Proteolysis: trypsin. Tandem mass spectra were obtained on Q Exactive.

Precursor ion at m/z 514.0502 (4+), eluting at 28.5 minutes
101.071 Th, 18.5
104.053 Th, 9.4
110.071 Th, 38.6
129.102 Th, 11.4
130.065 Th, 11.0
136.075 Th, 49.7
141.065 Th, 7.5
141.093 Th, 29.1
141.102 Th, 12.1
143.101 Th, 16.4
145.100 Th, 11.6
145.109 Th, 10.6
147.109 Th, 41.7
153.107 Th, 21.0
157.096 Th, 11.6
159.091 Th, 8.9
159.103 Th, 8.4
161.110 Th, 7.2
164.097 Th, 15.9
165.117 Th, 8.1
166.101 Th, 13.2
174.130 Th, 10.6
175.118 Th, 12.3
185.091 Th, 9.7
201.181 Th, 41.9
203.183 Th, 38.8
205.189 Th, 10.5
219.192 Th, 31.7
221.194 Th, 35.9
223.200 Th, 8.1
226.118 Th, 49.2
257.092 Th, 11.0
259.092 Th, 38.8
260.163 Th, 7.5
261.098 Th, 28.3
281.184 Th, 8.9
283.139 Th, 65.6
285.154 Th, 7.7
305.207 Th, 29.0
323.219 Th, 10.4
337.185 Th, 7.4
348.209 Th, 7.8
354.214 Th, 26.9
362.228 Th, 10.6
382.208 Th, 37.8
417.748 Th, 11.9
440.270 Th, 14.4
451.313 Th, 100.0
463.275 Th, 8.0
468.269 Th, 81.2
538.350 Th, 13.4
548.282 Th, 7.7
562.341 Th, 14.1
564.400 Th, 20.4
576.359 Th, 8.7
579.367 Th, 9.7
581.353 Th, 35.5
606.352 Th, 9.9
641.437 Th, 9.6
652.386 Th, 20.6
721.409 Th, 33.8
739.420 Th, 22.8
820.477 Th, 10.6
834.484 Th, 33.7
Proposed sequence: [iTRAQ8plex]-YIASVPQGVPSAQK[iTRAQ8plex]
Confidence: confident
Next best: none close
Modifications: an iTRAQ 8-plex tag on the N-terminus and an iTRAQ 8-plex tag on K14
Monoisotopic mass: 2052.1829 Da
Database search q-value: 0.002
Precursor neutral mass: 2052.172 Da
Peak annotations:
* 101.071 = immonium Q
* 136.075 = immonium Y
* 285.154 = QGV internal
* 305.207 = tag ion
* 417.748 = y5++
* 440.270 = a1
* 451.313 = y1
* 468.269 = b1
* 562.341 = y2-NH3
* 579.367 = y2
* 581.353 = b2
* 652.386 = b3
* 721.409 = b4-H2O
* 739.420 = b4
* 820.477 = b5-H2O
* 834.484 = y5